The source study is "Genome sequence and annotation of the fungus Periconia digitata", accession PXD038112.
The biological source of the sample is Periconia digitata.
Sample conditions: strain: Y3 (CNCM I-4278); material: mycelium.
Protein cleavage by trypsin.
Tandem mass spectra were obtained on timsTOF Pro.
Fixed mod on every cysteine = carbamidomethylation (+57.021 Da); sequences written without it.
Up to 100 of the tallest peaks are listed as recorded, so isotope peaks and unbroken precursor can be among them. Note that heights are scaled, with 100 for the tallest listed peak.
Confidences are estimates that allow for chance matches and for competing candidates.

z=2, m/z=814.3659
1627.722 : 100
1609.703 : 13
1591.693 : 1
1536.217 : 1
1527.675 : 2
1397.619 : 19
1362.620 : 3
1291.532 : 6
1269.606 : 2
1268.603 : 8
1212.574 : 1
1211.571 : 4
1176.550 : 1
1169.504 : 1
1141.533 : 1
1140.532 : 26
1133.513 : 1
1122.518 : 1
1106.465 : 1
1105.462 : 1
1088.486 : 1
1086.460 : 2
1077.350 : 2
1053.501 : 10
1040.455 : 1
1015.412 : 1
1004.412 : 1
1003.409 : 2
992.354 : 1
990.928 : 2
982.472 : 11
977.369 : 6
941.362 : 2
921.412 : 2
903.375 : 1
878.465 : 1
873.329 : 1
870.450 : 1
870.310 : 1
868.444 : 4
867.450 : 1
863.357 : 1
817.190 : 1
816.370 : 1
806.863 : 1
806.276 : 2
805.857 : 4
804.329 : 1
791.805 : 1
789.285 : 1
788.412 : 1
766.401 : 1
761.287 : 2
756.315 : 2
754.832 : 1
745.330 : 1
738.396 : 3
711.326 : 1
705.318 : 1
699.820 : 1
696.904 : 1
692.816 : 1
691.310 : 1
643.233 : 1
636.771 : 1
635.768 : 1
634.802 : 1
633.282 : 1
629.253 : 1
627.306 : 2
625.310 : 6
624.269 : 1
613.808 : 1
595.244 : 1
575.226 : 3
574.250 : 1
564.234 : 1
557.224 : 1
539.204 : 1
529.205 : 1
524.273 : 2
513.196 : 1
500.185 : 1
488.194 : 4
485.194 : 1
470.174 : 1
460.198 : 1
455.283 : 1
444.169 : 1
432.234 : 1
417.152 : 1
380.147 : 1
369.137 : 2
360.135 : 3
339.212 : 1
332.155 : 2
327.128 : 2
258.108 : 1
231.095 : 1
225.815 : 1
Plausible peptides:
1. TEEGASADEITTFEK (prob. 99%)
PTMs: none
Chemical formula: C68H106N16O30
Calculated mass: 1626.7261 Da
Precursor mass error: -5.4 ppm
Matched intensity: 68%
Bond coverage: 10 of 14
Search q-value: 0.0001
Order not fixed by the main ion series: T1-E2, T12-K15
Peak labels: 1627.722 = precursor, 1140.532 = y10, 1397.619 = y13, 982.472 = y8, 1053.501 = y9, 1268.603 = y12, 625.310 = y5, 1211.571 = y11, 805.857 = precursor-NH3++, 488.194 = b5, 738.396 = y6, 360.135 = b3, 575.226 = b6, 1269.606 = y12 isotope, 761.287 = b8, 1003.409 = b10, 1086.460 = b11-H2O, 524.273 = y4, 1212.574 = y11 isotope, 557.224 = b6-H2O, 634.802 = y12++, 1004.412 = b10 isotope, 754.832 = y14-H2O++, 1122.518 = y10-H2O, 1141.533 = y10 isotope, 867.450 = y7, 258.108 = int(EGA), 460.198 = a5, 417.152 = b4, 231.095 = b2